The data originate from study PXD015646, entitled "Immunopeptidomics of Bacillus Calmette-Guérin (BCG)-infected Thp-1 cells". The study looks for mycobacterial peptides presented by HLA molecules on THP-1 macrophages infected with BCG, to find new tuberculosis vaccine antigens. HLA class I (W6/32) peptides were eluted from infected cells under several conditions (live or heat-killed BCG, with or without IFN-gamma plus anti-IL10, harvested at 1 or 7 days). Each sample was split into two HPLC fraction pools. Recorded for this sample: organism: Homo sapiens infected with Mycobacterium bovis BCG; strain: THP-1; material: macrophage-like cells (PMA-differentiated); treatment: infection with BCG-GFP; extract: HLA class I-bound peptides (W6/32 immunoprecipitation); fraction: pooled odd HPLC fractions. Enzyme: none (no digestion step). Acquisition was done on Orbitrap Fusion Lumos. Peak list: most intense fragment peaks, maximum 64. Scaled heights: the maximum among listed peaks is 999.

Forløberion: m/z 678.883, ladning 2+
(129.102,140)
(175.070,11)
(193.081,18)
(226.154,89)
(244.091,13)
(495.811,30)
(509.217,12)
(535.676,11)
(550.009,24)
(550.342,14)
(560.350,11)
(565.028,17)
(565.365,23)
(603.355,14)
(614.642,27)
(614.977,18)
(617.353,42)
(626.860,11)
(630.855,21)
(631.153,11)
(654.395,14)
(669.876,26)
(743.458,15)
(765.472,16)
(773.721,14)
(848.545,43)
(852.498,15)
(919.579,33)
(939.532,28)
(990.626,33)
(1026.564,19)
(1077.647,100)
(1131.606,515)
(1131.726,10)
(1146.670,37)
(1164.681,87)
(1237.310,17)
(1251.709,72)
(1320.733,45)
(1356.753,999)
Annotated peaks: 193.081 y2; 509.217 y6; 1131.606 y12; 226.154 b2; 848.545 b8; 919.579 b9; 495.811 b10^2; 1077.647 b11; 1164.681 b12; 1251.709 b13; 175.070 y2-H2O; 1146.670 b12-H2O; 617.353 b13-H2O^2; 669.876 precursor-H2O^2; 1356.753 precursor
Assignment: PKPKRAAVAASSSS, probability 99%
Modifications: none | Elemental formula: C57H101N19O19 | Calculated monoisotopic mass: 1355.7521 Da | Explained intensity: 78% | Bonds covered: 7 of 13 | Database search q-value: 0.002 | Protein: Large ribosomal subunit protein eL37 (RPL37, P61927) | Position in protein: 84-97 | Measured neutral mass: 1355.751 Da | Order taken from the database: P1-K2, P3-V8